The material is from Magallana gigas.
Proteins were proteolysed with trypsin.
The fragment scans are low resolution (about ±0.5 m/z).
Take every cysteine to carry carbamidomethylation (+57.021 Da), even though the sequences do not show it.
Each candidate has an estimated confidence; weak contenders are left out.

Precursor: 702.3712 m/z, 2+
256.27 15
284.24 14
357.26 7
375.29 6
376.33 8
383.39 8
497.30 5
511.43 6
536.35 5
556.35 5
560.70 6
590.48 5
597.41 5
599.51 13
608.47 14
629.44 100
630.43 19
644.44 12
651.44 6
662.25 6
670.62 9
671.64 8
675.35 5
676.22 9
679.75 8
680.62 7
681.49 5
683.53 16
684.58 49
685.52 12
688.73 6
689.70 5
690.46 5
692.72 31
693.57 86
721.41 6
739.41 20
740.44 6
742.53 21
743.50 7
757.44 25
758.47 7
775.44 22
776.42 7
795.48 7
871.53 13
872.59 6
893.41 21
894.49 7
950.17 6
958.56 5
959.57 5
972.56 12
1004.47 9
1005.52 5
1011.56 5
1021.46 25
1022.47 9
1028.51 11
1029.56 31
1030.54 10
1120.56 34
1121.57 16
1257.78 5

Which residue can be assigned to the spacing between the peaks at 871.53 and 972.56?
The separation is 101.03, consistent with threonine (T) at residue mass 101.05.

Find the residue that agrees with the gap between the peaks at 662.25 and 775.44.
Gap of 113.19 observed, consistent with residue mass 113.08 for leucine or isoleucine (L/I).

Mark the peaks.
376.33 (y3), 629.44 (y6), 742.53 (y7), 871.53 (y8), 972.56 (y9), 1029.56 (y10), 608.47 (y12^2+), 375.29 (b4), 662.25 (b7), 775.44 (b8), 1028.51 (b11), 1257.78 (b13), 599.51 (y12-H2O^2+), 357.26 (b4-H2O), 757.44 (b8-H2O), 693.57 (precursor-H2O^2+), 630.43 (y6 isotope), 743.50 (y7 isotope), 758.47 (b8-H2O isotope), 776.42 (b8 isotope), 1030.54 (y10 isotope)

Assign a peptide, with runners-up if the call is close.
TSSVGTEIPGVQTK
Match probability: 99%

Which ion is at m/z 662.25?
The signal at m/z 662.25 is annotated b7: the first 7 residues (TSSVGTE), charge 1+.

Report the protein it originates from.
long-chain-fatty-acid--CoA ligase (A0A8W8I9S3), residues 549 to 562; number of other genes with the same peptide: 1.

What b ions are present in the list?
b4, b7, b8, b11 and b13.